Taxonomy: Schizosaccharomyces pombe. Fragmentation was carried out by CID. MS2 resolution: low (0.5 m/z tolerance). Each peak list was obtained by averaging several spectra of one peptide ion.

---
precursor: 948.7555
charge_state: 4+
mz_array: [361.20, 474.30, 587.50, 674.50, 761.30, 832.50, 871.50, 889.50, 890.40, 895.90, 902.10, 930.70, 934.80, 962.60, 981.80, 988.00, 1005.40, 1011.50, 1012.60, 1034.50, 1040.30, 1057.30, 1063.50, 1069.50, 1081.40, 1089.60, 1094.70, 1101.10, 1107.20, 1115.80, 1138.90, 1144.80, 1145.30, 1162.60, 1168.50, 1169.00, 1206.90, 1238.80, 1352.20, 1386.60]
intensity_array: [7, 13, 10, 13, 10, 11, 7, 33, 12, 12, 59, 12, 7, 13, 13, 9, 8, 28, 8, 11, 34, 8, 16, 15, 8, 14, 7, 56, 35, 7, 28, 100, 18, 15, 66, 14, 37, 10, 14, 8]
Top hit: DAIKPTLM(ox)QTLEGTPALVHAGPFANISIGASSILADR - probable
PTMs: oxidation on M8
Calculated mass: 3790.9928 Da
Matched intensity: 71%
Protein: C-1-tetrahydrofolate synthase, cytoplasmic (SPBC839.16, Q8WZJ7)
Residues: 610-646
Ion assignments: 361.20 y(3) | 474.30 y(4) | 587.50 y(5) | 674.50 y(6) | 761.30 y(7) | 832.50 y(8) | 889.50 y(9) | 890.40 y(9) isotope | 902.10 b(26)+++ | 1005.40 b(30)-H2O+++ | 1011.50 b(30)+++ | 1040.30 b(31)+++ | 1069.50 b(32)+++ | 1081.40 b(21)++ | 1089.60 y(11) | 1107.20 b(33)+++ | 1115.80 b(10) | 1138.90 y(23)++ or b(34)-H2O+++ | 1144.80 b(34)+++ | 1168.50 b(35)+++ | 1206.90 b(36)+++ | 1238.80 b(24)++ | 1352.20 b(26)++